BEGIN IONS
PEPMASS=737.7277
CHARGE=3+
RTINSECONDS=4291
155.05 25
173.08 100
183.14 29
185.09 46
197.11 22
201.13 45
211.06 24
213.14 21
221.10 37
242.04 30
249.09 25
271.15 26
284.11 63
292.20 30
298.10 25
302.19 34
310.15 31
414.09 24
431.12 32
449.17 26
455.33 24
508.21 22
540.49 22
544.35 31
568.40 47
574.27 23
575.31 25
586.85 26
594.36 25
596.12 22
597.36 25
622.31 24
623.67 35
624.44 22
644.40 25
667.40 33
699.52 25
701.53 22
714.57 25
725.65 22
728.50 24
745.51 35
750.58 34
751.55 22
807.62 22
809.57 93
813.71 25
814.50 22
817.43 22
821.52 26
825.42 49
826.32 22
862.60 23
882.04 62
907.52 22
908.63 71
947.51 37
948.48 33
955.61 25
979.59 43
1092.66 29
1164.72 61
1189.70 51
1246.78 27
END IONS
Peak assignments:
mz,ion
155.05,y(1) +K[Label:13C(6)15N(2)]
292.20,y(2) +H
455.33,y(3) +Y
568.40,y(4) +L
667.40,y(5) +V
809.57,y(7) +AA
908.63,y(8) +V
979.59,y(9) +A
1092.66,y(10) +L
1189.70,y(11) +P
1246.78,y(12) +G
623.67,y(12) 2+
745.51,y(15) 2+ +GDA
825.42,y(16) 2+ +C[Carbamidomethyl]
882.04,y(17) 2+ +L
955.61,y(18) 2+ +F
201.13,b(2) +SI
302.19,b(3) +T
449.17,b(4) +F
183.14,b(2)-H2O
544.35,b(5)-H2O
728.50,b(15)-H2O 2+
173.08,a(2)
Proposed sequence: SITFLC[Carbamidomethyl]GDAGPLAVAAVLYHK[Label:13C(6)15N(2)]
Conf.: 0.99
Elemental formula: C95[13C]6H159N23[15N]2O28S; Calculated mass: 2210.1649 Da; Precursor mass error: -1.6 ppm; Bonds covered: 16 of 20; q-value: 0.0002; Protein's organism: Homo sapiens; Observed mass: 2210.161 Da

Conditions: The sample under study is from Homo sapiens. The sample: strain: HEK293 Flp-In T-REx; material: whole cell lysate; medium: SILAC DMEM high glucose with 10% dialyzed FBS; time: 72 h after siRNA transfection; silac mix: TRABD siRNA versus non-targeting siRNA. Digested with trypsin. Note that the data were acquired on Orbitrap Ascend with HCD fragmentation. Fragment tolerance: 0.5 m/z.